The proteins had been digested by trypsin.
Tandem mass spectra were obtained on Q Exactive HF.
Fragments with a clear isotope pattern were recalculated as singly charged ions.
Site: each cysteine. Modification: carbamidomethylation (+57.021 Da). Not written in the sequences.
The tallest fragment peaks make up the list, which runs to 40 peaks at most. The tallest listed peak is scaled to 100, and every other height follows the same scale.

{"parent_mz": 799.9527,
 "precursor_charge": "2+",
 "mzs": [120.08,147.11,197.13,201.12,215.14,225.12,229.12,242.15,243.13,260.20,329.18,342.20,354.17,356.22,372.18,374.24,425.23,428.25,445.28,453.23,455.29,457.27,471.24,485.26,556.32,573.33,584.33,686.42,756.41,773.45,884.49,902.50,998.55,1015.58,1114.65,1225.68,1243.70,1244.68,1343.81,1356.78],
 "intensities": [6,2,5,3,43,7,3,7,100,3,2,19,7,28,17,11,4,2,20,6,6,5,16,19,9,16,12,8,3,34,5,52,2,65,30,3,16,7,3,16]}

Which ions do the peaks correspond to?
147.11 -> y1 +K | 260.20 -> y2 +L | 374.24 -> y3 +N | 445.28 -> y4 +A | 573.33 -> y5 +Q | 686.42 -> y6 +L | 773.45 -> y7 +S | 902.50 -> y8 +E | 1015.58 -> y9 +L | 1114.65 -> y10 +V | 1243.70 -> y11 +E | 1356.78 -> y12 +L | 243.13 -> b2 +IE | 356.22 -> b3 +L | 485.26 -> b4 +E | 584.33 -> b5 +V | 1225.68 -> b11 | 428.25 -> y4-NH3 | 884.49 -> y8-H2O | 998.55 -> y9-NH3 | 225.12 -> b2-H2O | 215.14 -> a2 | 457.27 -> a4 | 201.12 -> internal SL | 229.12 -> internal EV | 242.15 -> internal LQ | 329.18 -> internal SLQ | 342.20 -> internal LEV | 354.17 -> internal ELE-H2O | 372.18 -> internal ELE | 455.29 -> internal LEVL | 471.24 -> internal ELEV

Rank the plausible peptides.
* IELEVLESLQANLK | 99%

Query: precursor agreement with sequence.
Calculated m/z 799.9536 implies an error of -1.2 ppm.